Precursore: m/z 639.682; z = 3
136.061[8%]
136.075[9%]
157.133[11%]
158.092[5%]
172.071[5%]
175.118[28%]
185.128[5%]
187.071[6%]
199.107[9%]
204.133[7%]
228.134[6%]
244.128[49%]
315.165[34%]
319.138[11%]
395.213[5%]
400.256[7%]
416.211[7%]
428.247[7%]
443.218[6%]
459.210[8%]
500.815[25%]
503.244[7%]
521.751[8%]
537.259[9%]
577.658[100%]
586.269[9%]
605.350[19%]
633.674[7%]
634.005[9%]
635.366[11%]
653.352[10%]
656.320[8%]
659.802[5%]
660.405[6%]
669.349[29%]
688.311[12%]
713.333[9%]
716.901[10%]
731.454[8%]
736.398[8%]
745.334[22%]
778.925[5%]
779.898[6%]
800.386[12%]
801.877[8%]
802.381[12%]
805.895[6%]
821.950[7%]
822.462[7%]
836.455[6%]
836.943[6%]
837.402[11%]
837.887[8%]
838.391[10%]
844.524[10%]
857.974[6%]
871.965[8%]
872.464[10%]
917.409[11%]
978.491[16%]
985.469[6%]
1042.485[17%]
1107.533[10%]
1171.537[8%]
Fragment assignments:
577.658,y16+++
175.118,y1
500.815,y9++
802.381,b8
917.409,b9
635.366,y12++
844.524,y8
872.464,b17++ isotope
716.901,y13++
136.075,imm Y
537.259,b10++
634.005,parent-NH3+++
459.210,b9++
871.965,b17++
731.454,y7
821.950,y15-NH3++
633.674,parent-H2O+++
187.071,b2
779.898,b15++
660.405,y6
836.455,b16++
158.092,y1-NH3
Peptide: ADAARYPGDRLASLTLAR
Probability: 0.99
Theoretical neutral mass: 1916.0228 Da
Matched intensity: 40%
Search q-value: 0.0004
Observed mass: 1916.024 Da
Stretches of unproven order: A1-D2, A3-R5, P7-G8, S13-T15
Probable second peptide in the scan: SGVAINGFEGGQM(ox)PLHMR (3+, m/z 639.64): b3 244.128, b4 315.165, b5 428.247, y3 443.218, y5 653.352, y6 800.386, y8 985.469, y9 1042.485, y10 1171.537

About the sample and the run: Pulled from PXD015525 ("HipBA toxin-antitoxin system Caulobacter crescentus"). Sample: Caulobacter vibrioides NA1000. Cells lysed by pressure disruption, TCA/acetone protein precipitation, Lys-C/trypsin digestion, SCX fractionation, Fe-IMAC phosphopeptide enrichment; nano-LC C18 reversed phase, Q Exactive data-dependent MS/MS, positive mode. Conditions of this sample: strain: NA1000; material: cells; genotype: wild type; time: exponential phase; medium: PYE; extract: SCX fraction, IMAC phosphopeptide enrichment. Proteolysis: trypsin. MS2 spectra: HCD, acquired on Q Exactive.